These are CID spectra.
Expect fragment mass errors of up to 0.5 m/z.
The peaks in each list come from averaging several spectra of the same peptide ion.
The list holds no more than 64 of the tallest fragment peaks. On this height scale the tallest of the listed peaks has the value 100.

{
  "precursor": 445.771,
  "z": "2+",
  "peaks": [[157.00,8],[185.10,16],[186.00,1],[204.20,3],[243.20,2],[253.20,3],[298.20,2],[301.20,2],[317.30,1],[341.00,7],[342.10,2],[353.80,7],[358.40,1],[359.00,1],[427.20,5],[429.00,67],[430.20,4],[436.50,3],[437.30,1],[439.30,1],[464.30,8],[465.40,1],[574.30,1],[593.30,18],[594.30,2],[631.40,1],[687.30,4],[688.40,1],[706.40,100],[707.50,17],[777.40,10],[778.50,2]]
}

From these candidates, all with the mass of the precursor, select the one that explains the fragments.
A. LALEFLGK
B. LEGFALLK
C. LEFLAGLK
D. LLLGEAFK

LALEFLGK, option A.

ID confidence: 0.99
Peak identities: 157.00 -> a2 | 185.10 -> b2 | 204.20 -> y2 | 298.20 -> b3 | 353.80 -> y6++ | 427.20 -> b4 | 464.30 -> y4 | 465.40 -> y4 iso1 | 574.30 -> b5 | 593.30 -> y5 | 594.30 -> y5 iso1 | 687.30 -> b6 | 706.40 -> y6 | 707.50 -> y6 iso1 | 777.40 -> y7 | 778.50 -> y7 iso1